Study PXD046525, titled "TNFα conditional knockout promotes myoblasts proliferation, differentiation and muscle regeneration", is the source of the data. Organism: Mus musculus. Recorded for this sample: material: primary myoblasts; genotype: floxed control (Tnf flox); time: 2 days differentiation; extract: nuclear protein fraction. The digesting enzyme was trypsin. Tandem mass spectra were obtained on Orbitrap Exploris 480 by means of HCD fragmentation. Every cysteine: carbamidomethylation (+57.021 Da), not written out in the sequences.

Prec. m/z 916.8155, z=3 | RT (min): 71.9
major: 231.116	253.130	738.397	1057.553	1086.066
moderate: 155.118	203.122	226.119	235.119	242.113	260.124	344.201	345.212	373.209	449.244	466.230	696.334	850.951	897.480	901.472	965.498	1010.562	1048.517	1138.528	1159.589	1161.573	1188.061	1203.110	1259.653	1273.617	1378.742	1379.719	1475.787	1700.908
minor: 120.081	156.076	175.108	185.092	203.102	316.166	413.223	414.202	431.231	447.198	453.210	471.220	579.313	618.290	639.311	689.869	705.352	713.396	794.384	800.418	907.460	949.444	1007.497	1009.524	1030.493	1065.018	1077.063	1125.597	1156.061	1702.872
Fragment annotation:
- y3, 373.209
- y6, 713.396
- y7, 800.418
- y8, 897.480
- y8(2+), 449.244
- y9, 1010.562
- y10, 1125.597
- y13, 1378.742
- y13(2+), 689.869
- y14, 1475.787
- y14(2+), 738.397
- y16, 1700.908
- y16(2+), 850.951
- y17(2+), 901.472
- y19(2+), 965.498
- y21(2+), 1057.553
- y22(2+), 1086.066
- y23(2+), 1159.589
- y24(2+), 1203.110
- y25(2+), 1259.653
- b2, 231.116
- b3, 344.201
- b4, 431.231
- b11, 1048.517
- b13, 1273.617
- y22-H2O(2+), 1077.063
- b4-H2O, 413.223
- b11-H2O, 1030.493
- a2, 203.122
- PS internal, 185.092
- PQ internal, 226.119
- GPS internal, 242.113
- PSGAT internal, 414.202
- PPGVD internal, 466.230
- PPGVDL internal, 579.313
- F immonium, 120.081
Top hit: VMLSFGPSGATPQPPGVDLPSPSRPEK [90%]
Modified residues: none | Molecular formula: C122H194N32O38S | Backbone bonds with an ion: 16 of 26 | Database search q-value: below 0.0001 | Protein match: Collagen alpha-3(VI) chain (Col6a3, E9PWQ3) | Residues: 1606-1632 | Residues the ladder does not order: V1-M2, P7-S8, G9-A10, P12-Q13, P15-V17, P22-R24, P25-K27